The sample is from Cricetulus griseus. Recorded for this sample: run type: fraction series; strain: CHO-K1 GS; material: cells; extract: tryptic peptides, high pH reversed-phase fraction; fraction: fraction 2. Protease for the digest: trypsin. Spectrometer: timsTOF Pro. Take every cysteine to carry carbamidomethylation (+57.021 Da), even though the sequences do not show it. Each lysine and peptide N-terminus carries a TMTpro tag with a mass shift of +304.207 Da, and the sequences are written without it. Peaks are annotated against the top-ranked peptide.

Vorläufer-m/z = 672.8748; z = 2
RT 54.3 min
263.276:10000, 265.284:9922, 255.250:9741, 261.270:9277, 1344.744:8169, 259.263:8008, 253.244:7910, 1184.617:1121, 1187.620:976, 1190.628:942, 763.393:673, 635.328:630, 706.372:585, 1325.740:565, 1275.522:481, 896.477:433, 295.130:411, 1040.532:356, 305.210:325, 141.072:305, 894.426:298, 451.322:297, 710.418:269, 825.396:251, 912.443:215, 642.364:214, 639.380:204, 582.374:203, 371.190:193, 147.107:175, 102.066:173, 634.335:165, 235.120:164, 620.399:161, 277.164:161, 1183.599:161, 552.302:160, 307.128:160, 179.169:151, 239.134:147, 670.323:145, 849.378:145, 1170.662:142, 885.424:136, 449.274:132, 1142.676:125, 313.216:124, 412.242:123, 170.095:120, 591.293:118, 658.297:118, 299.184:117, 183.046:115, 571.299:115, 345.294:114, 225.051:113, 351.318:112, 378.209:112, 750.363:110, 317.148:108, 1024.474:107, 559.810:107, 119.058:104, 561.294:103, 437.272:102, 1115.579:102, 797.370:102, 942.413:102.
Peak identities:
451.322  y1
639.380  y3
710.418  y4
896.477  y6
449.274  b2
635.328  b4
706.372  b5
763.393  b6
894.426  b7
1344.744  p
What it could be: {"SGADAGMK": "highly likely"}
Modified residues: only the fixed ones; Molecular formula: C44[13C]14H99N11[15N]4O18S; Calculated mass: 1343.7364 Da; Precursor error: -1.0 ppm; Observed mass: 1343.735 Da; Order taken from the database: S1-G2, A3-D4